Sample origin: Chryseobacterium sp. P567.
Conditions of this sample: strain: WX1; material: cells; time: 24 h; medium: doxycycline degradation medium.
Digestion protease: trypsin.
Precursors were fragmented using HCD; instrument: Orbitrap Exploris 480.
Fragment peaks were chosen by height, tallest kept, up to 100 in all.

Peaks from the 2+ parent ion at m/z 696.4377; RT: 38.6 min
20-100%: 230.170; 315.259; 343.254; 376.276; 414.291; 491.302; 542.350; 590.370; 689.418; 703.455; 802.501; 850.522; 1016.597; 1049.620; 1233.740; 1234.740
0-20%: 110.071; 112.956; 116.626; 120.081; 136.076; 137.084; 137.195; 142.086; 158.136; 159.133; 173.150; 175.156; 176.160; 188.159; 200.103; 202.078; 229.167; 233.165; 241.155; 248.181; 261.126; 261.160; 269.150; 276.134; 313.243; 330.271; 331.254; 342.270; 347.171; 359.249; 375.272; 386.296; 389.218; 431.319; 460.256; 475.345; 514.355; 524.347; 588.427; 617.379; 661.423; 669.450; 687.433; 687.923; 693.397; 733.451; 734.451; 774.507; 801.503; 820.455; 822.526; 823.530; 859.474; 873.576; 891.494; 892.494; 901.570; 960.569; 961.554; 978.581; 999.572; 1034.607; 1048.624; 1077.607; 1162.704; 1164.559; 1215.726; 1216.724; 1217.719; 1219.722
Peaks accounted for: 376.276 y1+ | 491.302 y2+ | 590.370 y3+ | 703.455 y4+ | 850.522 y5+ | 978.581 y6+ | 1049.620 y7+ | 343.254 b1+ | 414.291 b2+ | 542.350 b3+ | 689.418 b4+ | 802.501 b5+ | 901.570 b6+ | 1016.597 b7+ | 359.249 y1-NH3+ | 960.569 y6-H2O+ | 961.554 y6-NH3+ | 999.572 b7-NH3+ | 315.259 a1+ | 386.296 a2+ | 514.355 a3+ | 661.423 a4+ | 774.507 a5+ | 873.576 a6+ | 687.433 parent-H2O++ | 687.923 parent-NH3++ | 200.103 internal-AQ | 233.165 internal-FI-CO | 261.160 internal-FI | 276.134 internal-QF | 347.171 internal-AQF | 389.218 internal-QFI | 460.256 internal-AQFI | 120.081 imm(F) | 230.170 intact tag
Candidates, best first:
#1 (tmt)-LAQFIVDK(tmt)	99%
Monoisotopic mass: 1390.8590 Da; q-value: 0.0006; Measured neutral mass: 1390.861 Da